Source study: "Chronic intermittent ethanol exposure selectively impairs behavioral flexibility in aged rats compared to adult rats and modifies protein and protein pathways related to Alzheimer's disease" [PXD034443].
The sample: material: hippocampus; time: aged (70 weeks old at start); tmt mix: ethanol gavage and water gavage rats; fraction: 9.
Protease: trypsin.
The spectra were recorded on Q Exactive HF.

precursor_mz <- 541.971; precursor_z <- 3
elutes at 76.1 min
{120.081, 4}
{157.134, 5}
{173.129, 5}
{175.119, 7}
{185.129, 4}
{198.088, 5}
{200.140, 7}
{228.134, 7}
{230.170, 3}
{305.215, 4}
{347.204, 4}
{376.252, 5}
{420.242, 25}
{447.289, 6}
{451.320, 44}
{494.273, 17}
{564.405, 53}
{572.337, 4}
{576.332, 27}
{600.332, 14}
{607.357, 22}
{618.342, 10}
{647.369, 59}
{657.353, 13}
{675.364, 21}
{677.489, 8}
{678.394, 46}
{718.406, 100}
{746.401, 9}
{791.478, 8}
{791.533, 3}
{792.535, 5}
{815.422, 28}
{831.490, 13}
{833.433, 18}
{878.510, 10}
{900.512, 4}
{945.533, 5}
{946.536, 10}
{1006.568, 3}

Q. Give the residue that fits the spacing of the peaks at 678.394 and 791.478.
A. Here the gap is 113.084, a match for leucine or isoleucine (L/I) with its residue mass of 113.084.

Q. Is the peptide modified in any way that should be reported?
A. Yes. Mods: a TMTpro tag on the N-terminus.

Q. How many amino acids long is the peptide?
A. Residue count: 13.

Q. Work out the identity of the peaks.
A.
| m/z | ion |
|---|---|
| 175.119 | y1 +R |
| 347.204 | y3 +TA |
| 494.273 | y4 +F |
| 607.357 | y5 +L |
| 678.394 | y6 +A |
| 791.478 | y7 +I |
| 878.510 | y8 +S |
| 1006.568 | y10 +GA |
| 420.242 | b1 +[+304.2071]-D |
| 618.342 | b3 +PT |
| 675.364 | b4 +G |
| 746.401 | b5 +A |
| 833.433 | b6 +S |
| 600.332 | b3-H2O |
| 657.353 | b4-H2O |
| 815.422 | b6-H2O |
| 647.369 | a4 |
| 718.406 | a5 |
| 157.134 | int IA-CO |
| 185.129 | int IA |
| 120.081 | imm. F |
| 305.215 | cleaved tag |

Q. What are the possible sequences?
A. [+304.2071]-DPTGASIALFTAR
Posterior probability: 0.99